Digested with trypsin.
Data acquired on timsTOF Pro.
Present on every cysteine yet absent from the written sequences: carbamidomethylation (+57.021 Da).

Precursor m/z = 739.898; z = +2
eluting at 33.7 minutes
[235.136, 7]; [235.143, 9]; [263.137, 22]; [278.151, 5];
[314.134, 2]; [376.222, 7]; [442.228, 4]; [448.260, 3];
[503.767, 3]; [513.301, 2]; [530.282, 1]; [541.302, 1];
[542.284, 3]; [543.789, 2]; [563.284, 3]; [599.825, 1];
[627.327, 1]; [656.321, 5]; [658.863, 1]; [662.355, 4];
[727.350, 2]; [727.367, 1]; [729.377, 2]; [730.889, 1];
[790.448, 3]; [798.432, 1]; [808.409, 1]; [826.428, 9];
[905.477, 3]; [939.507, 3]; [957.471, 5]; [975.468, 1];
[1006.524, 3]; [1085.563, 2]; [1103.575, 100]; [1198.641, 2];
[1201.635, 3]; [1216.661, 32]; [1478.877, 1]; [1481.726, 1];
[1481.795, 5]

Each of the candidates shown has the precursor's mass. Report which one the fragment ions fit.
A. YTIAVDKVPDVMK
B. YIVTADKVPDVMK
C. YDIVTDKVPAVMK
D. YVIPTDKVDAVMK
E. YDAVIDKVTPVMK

Candidate D, YVIPTDKVDAVMK. Match counts for b and y ions: 2 for A, 4 for B, 3 for C, 13 for D and 2 for E.

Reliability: very high, 99%
Annotated peaks:
- y10, 1103.575
- y11, 1216.661
- b2, 263.137
- a2, 235.143
- b3, 376.222
- y2, 278.151
- internal-PTDKVD, 656.321
- y6, 662.355
- internal-PTDK, 442.228
- y8, 905.477
- y7, 790.448
- b11, 1201.635
- y9, 1006.524
- y4, 448.260
- y5, 563.284
- y9++, 503.767
- b10-NH3, 1085.563
- y11-H2O, 1198.641
- internal-PTD, 314.134
- precursor-H2O++, 730.889
- y11-H2O++, 599.825